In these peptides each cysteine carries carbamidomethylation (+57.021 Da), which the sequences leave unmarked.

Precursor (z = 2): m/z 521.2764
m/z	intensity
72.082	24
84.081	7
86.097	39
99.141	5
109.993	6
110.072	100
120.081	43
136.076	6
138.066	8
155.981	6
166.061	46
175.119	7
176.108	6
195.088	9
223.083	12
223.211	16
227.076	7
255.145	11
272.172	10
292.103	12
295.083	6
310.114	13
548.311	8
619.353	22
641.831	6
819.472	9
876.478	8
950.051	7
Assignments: 175.119 -> y1+ | 272.172 -> y2+ | 548.311 -> y4+ | 619.353 -> y5+ | 819.472 -> y7+ | 166.061 -> b1+ | 223.083 -> b2+ | 310.114 -> b3+ | 255.145 -> y2-NH3+ | 292.103 -> b3-H2O+ | 138.066 -> a1+ | 195.088 -> a2+ | 86.097 -> imm(L/I) | 110.072 -> imm(H) | 136.076 -> imm(Y)
Possible sequences: {"[+27.9949]-HGSLAYLPR": "90%"}
PTMs: formylation on the N-terminus
Formula: C47H72N14O13
Monoisotopic mass: 1040.5403 Da
Precursor error: -2.0 ppm
Intensity explained: 68%
Backbone bonds with an ion: 7 of 8
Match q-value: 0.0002
Source protein: Large ribosomal subunit protein uL3 (SMACR_04198, A0A8S8ZHN6)
Position in protein: 11-19
Measured neutral mass: 1040.538 Da
Order not fixed by the main ion series: Y6-L7

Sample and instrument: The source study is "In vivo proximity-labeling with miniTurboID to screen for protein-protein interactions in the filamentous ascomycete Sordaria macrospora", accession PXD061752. Organism(s): Sordaria macrospora. Mycelium grown 3 days in BMM, biotin pulse; lysis, Strep-Tactin affinity capture of biotinylated proteins, SDS-PAGE, in-gel trypsin digestion, C18 StageTips; nanoLC C18 on Q Exactive HF, data-dependent top10 HCD; MaxQuant LFQ. The sample: material: mycelium, biotin affinity-enriched proteins; medium: Biomalt maize medium. Digestion protease: trypsin. Acquired on Q Exactive HF. Fragment peaks have been charge-reduced to 1+ wherever their charge could be determined.